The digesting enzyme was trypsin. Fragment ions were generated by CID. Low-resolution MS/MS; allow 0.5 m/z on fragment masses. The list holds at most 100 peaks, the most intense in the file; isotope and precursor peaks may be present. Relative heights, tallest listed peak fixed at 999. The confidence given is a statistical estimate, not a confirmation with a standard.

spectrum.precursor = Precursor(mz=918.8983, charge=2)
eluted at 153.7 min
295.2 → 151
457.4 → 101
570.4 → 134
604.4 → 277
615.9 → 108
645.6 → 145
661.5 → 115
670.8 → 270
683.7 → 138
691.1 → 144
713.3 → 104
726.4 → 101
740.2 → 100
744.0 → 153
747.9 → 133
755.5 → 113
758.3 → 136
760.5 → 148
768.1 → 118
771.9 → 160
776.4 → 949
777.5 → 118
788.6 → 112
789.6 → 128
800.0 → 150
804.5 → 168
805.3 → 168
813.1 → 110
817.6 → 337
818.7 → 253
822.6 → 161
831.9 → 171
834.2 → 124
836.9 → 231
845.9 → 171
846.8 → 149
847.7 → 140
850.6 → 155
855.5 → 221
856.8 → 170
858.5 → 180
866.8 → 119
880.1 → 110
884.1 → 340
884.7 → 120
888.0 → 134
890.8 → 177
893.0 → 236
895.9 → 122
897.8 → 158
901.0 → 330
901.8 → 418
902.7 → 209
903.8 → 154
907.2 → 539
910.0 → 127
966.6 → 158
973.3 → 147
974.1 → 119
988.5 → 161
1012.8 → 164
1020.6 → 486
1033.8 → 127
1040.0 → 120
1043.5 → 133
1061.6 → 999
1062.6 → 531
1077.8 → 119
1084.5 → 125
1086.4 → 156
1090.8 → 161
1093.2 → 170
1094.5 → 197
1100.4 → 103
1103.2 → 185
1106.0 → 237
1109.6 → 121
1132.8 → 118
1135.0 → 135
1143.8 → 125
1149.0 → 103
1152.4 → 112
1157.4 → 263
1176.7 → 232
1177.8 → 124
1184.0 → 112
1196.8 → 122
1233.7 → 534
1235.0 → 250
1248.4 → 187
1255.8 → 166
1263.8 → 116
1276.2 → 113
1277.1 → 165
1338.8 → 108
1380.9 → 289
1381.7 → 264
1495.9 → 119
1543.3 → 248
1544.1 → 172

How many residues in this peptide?
Its length is 17 residues.

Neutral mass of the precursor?
The m/z less the proton mass (1.00728), all multiplied by 2, is 1835.782 Da.

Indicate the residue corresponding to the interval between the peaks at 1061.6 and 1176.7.
The match is aspartate (D): gap 115.1, residue mass 115.0.

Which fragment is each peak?
y2 = 295.2 | y7 = 760.5 | y8 = 817.6 | y10 = 1061.6 | y11 = 1176.7 | y12 = 1233.7 | y13 = 1380.9 | y14 = 1495.9 | b4 = 457.4 | b5 = 604.4 | b6 = 661.5 | b7 = 776.4 | b9 = 1020.6 | b13 = 1338.8 | b8-H2O = 855.5 | precursor-H2O^2+ = 910.0 | b7 iso1 = 777.5 | y10 iso1 = 1062.6 | y11 iso1 = 1177.8 | y13 iso1 = 1381.7

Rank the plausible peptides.
- NNLDFGDPFGGGFGFFE | high

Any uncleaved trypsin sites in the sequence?
No missed cleavages.

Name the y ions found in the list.
y2, y7, y8, y10, y11, y12, y13 and y14.

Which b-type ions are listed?
b4, b5, b6, b7, b9 and b13.